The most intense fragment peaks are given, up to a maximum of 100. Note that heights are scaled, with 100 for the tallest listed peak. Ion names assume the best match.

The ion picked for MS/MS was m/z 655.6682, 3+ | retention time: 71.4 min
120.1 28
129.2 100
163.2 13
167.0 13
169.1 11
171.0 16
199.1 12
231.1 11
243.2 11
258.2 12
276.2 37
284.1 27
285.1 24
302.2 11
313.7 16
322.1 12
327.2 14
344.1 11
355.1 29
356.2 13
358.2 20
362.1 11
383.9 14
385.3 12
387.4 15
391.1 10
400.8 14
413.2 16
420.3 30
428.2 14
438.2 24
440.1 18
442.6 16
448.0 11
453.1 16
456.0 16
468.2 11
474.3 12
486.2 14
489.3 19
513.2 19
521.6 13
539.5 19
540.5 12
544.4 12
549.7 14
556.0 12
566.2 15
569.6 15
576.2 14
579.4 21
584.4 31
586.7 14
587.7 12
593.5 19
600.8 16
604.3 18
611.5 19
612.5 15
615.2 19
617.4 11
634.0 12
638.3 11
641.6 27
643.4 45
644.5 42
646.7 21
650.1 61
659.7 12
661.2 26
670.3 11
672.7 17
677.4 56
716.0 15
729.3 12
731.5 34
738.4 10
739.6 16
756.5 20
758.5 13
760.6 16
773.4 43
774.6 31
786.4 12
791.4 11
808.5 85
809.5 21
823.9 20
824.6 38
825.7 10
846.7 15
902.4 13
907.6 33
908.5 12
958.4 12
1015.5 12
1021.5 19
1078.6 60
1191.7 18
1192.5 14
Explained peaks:
ion	m/z
y1-H2O	129.2
y6	808.5
p-H2O+++	650.1
y9	1078.6
y5	677.4
b6-H2O	643.4
y14++	773.4
y7	907.6
b3	420.3
Imm-F	120.1
y2	284.1
y6 M+1	809.5
b11++	579.4
b7-H2O	756.5
y8	1021.5
y10	1191.7
b5	604.3
y3	413.2
a1	163.2
y7 M+1	908.5
Proposed sequence: (carb)-FKTPSGIIGNVMTYEHK (moderate)

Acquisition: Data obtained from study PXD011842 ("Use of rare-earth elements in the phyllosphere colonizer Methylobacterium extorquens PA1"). The sample is from Methylorubrum extorquens PA1. Protease: trypsin. Precursors were fragmented using HCD; instrument: Orbitrap Fusion. Fragment tolerance: 0.5 m/z.